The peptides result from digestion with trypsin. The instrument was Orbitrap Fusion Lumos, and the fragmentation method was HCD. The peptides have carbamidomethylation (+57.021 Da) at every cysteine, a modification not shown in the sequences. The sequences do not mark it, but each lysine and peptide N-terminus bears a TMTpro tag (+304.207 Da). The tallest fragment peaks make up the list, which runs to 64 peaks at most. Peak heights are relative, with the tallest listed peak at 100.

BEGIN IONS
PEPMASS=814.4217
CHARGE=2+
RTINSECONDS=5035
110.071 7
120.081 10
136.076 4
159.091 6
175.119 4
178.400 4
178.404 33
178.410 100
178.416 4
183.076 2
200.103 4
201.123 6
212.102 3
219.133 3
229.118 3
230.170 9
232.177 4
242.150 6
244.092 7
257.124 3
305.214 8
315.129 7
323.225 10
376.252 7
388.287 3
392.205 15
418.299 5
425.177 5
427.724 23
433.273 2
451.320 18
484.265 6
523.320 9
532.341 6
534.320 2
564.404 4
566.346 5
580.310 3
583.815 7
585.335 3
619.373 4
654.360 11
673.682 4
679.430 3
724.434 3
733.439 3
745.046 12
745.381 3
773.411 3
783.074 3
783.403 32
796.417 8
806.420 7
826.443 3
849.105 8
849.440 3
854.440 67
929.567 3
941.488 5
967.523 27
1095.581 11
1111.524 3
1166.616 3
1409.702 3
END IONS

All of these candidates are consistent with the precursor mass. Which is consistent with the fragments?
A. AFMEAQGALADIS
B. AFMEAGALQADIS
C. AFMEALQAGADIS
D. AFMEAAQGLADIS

C

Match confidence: 99%
Matched peaks: immonium F (120.08) | int AGA (200.10) | y2-H2O (201.12) | y2 (219.13) | int GAD (244.09) | int QAG (257.12) | whole tag (305.21) | int AGAD (315.13) | b1 (376.25) | b2 (523.32) | b3 (654.36) | b4 (783.40) | a5 (826.44) | b5 (854.44) | b6 (967.52) | b7 (1095.58) | b8 (1166.62) | b11 (1409.70)